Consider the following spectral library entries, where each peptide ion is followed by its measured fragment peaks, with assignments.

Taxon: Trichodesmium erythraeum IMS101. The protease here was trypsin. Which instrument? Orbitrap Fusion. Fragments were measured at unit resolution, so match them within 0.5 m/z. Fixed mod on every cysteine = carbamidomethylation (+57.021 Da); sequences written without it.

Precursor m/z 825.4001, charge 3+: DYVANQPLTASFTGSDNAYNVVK
136.04, 183 "imm(Y)"
147.09, 148 "y1"
246.20, 212 "y2"
251.05, 778 "a2"
252.10, 155
279.07, 999 "b2"
280.11, 217
312.17, 178
314.14, 190
349.18, 131
377.18, 144
378.09, 258 "b3"
405.20, 131
429.20, 143
452.20, 134
459.24, 230 "y4"
460.25, 159
528.19, 144
546.16, 150 "b5-NH3"
562.27, 123
563.17, 196 "b5"
580.30, 203
588.27, 140
589.37, 151
593.23, 124
594.32, 125
618.01, 151
622.29, 232 "y5"
622.88, 281
623.36, 156
661.28, 130
674.28, 291
691.24, 270 "b6"
692.28, 144 "b6 M+1"
693.38, 166 "y6"
694.32, 183
695.19, 124
701.59, 127 "y13^2"
704.28, 126
718.32, 124
720.27, 197
731.34, 125
737.96, 138
744.54, 228
749.13, 175
773.77, 160
776.99, 199 "b15^2"
786.42, 167
788.34, 132 "b7"
795.39, 249
807.38, 318 "y7"
808.75, 127
820.25, 159
880.47, 124
922.43, 137 "y8"
937.82, 152
1009.46, 157 "y9"
1010.48, 143
1066.42, 473 "y10"
1067.51, 262 "y10 M+1"
1068.43, 208
1099.37, 148
1167.48, 344 "y11"
1168.55, 393
Estimated confidence: almost certain

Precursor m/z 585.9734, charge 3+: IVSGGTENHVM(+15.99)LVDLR
159.10, 43
175.15, 124 "y1"
185.15, 554 "a2"
186.12, 61
213.17, 150 "b2"
271.20, 44 "y2-NH3"
284.09, 48
285.15, 43
288.24, 999 "y2"
289.20, 130
403.25, 87 "y3"
414.15, 48 "b5"
430.27, 53
435.69, 51
502.26, 66 "y4"
556.74, 47 "y9^2"
561.28, 55
615.36, 84 "y5"
638.25, 60
655.28, 74
674.29, 70
683.28, 144
684.30, 54
696.79, 51
698.36, 315
699.38, 129
700.33, 44
729.34, 64
731.79, 105
732.28, 97
737.32, 44
740.33, 243 "b8-H2O"
740.84, 247
741.35, 68
754.29, 127
755.37, 71
762.42, 146 "y6"
763.36, 105
763.81, 52
764.26, 77
772.33, 176
772.83, 224 "y14^2"
773.33, 85
782.29, 153
783.39, 76
785.35, 67
797.42, 207
798.44, 100
822.32, 43
861.44, 90 "y7"
862.44, 45 "y7 M+1"
870.45, 218
934.44, 94
935.47, 70
998.47, 50 "y8"
1048.52, 79
1049.52, 211
1050.52, 125
1112.49, 47 "y9"
1175.46, 41
1192.50, 143
1193.51, 71
1256.46, 87
1257.48, 70
Estimated confidence: almost certain

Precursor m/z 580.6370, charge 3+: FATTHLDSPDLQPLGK
129.14, 111
137.18, 121
143.10, 98
183.11, 215
185.12, 133
191.09, 357 "a2"
204.10, 392 "y2"
213.12, 98
219.09, 149 "b2"
229.12, 91
239.06, 90
245.05, 122
251.14, 122
268.15, 89
300.10, 106 "y3-NH3"
317.24, 139 "y3"
340.14, 198
343.15, 102
366.15, 87
396.22, 92 "y4-H2O"
414.23, 999 "y4"
414.62, 109
415.21, 256
434.24, 166 "y8^2"
434.70, 88
437.27, 92 "b8^2"
453.18, 138
454.21, 145
467.22, 108
524.27, 284 "y5-H2O"
525.28, 254
542.23, 102 "y5"
560.26, 179
561.33, 138
568.24, 137
631.28, 181
632.40, 163
637.26, 93
655.35, 242 "y6"
656.37, 109 "y6 M+1"
660.31, 138 "y12^2"
660.72, 92
665.28, 101
704.31, 151
711.41, 87
717.83, 110
726.29, 160
727.30, 104
761.34, 98 "y14^2"
770.36, 206 "y7"
786.36, 117 "b7"
797.48, 110 "b15^2"
799.85, 91
808.34, 146
867.39, 299 "y8"
868.32, 167 "y8 M+1"
873.43, 152 "b8"
954.40, 108 "y9"
1052.36, 95
1069.45, 193 "y10"
1070.45, 101 "y10 M+1"
1085.38, 259 "b10"
1086.51, 111 "b10 M+1"
1182.54, 119 "y11"
Estimated confidence: almost certain

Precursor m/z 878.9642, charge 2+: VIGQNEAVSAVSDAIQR
175.13, 123 "y1"
185.11, 204 "a2"
186.10, 103
213.15, 138 "b2"
226.03, 90
244.07, 112
286.15, 110 "y2-NH3"
287.20, 93
298.09, 88
300.12, 97
316.15, 97
412.09, 86
413.15, 124
414.12, 153
429.12, 146
487.26, 373 "y4"
488.23, 164 "y4 M+1"
495.24, 115 "b5-NH3"
550.65, 94
554.16, 84
555.20, 97
582.20, 92
584.22, 116
596.26, 123
597.91, 117
599.24, 94
607.16, 87
624.18, 116 "b6-NH3"
625.22, 105
641.33, 126 "b6"
667.30, 98
678.13, 105
689.36, 332 "y6"
690.34, 140 "y6 M+1"
709.24, 90
712.38, 169 "b7"
750.98, 144
756.86, 156
763.01, 157
780.36, 155
788.37, 234 "y7"
789.38, 206
830.66, 133
843.91, 143
846.26, 89
854.11, 109
859.43, 400 "y8"
860.49, 196 "y8 M+1"
861.18, 100
920.49, 160
929.44, 89 "y9-NH3"
946.40, 999 "y9"
947.43, 613 "y9 M+1"
948.50, 219
1045.49, 713 "y10"
1046.42, 368 "y10 M+1"
1116.56, 591 "y11"
1117.50, 400 "y11 M+1"
1118.49, 195
1245.67, 122 "y12"
1246.51, 127
1359.66, 101 "y13"
1360.65, 279
1545.65, 97
Estimated confidence: almost certain